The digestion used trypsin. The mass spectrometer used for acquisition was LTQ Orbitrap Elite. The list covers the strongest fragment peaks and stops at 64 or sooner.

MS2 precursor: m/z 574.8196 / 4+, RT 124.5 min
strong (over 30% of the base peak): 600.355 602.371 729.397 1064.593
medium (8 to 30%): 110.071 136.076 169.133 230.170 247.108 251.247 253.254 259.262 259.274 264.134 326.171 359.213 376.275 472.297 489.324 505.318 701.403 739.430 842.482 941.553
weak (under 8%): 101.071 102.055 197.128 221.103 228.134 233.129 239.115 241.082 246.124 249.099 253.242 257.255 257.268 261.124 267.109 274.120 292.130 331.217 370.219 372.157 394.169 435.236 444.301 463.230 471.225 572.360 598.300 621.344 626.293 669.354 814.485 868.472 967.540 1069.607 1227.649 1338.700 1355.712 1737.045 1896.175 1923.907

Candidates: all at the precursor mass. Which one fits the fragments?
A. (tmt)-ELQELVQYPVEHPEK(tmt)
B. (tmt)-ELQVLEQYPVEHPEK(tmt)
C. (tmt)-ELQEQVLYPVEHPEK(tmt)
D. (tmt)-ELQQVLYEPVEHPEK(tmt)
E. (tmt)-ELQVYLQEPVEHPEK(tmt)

A fits best.

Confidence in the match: 99%
Matched peaks: {"y1": 376.275, "y2": 505.318, "y3": 602.371, "y4": 739.430, "y4^2": 370.219, "y5": 868.472, "y6": 967.540, "y7": 1064.593, "y8": 1227.649, "y9": 1355.712, "b1": 359.213, "b2": 472.297, "b3": 600.355, "b4": 729.397, "b5": 842.482, "b6": 941.553, "b7": 1069.607, "y9-NH3": 1338.700, "y9-H2O^2": 669.354, "a1": 331.217, "a2": 444.301, "a3": 572.360, "a4": 701.403, "a5": 814.485, "internal-PV-CO": 169.133, "internal-PV": 197.128, "internal-VQ": 228.134, "internal-YP-CO": 233.129, "internal-EH-CO": 239.115, "internal-EH-H2O": 249.099, "internal-YP": 261.124, "internal-QY-CO": 264.134, "internal-EH": 267.109, "internal-QY": 292.130, "internal-PVE": 326.171, "internal-PVEH": 463.230, "Q immonium": 101.071, "E immonium": 102.055, "H immonium": 110.071, "Y immonium": 136.076, "tag ion": 230.170}